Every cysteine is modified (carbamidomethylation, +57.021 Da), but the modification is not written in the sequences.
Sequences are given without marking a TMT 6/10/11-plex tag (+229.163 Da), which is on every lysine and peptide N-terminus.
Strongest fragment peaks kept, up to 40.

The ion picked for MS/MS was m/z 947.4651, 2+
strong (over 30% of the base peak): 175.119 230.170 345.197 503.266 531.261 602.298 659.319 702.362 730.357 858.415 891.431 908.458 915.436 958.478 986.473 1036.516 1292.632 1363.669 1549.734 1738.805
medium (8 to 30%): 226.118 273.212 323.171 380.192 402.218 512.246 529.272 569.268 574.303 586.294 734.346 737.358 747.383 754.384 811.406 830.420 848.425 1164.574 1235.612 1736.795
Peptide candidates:
- DGEAGAQGAPGPAGPAGER 99%
Calculated monoisotopic mass: 1892.9180 Da | Cleavages seen: 14 of 18 | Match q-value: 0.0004 | From protein: Collagen alpha-1(I) chain (Col1a1, P11087) | Species: Mus musculus | Stretches of unproven order: P12-A13, P15-E18
Matched peaks:
y1: 175.119
GAP internal: 226.118
tag ion: 230.170
APGP internal: 323.171
b1: 345.197
PGPAG internal: 380.192
b2: 402.218
a3: 503.266
y5-17: 512.246
y5: 529.272
b3: 531.261
y6-17: 569.268
a4: 574.303
y6: 586.294
b4: 602.298
b5: 659.319
a6: 702.362
b6: 730.357
y8-17: 737.358
y8: 754.384
y9: 811.406
a7: 830.420
b7: 858.415
y10-17: 891.431
y10: 908.458
b8: 915.436
a9: 958.478
b9: 986.473
y12: 1036.516
y13: 1164.574
y14: 1235.612
y15: 1292.632
y16: 1363.669
y18: 1549.734

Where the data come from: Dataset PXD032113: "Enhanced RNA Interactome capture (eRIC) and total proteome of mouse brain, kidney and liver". Sampled organism(s): Mus musculus. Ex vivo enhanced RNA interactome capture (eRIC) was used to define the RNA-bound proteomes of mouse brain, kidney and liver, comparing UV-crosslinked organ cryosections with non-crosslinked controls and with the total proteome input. The sample: strain: C57BL/6J; genotype: wild type. Digested with trypsin. Acquisition instrument: Orbitrap Fusion Lumos.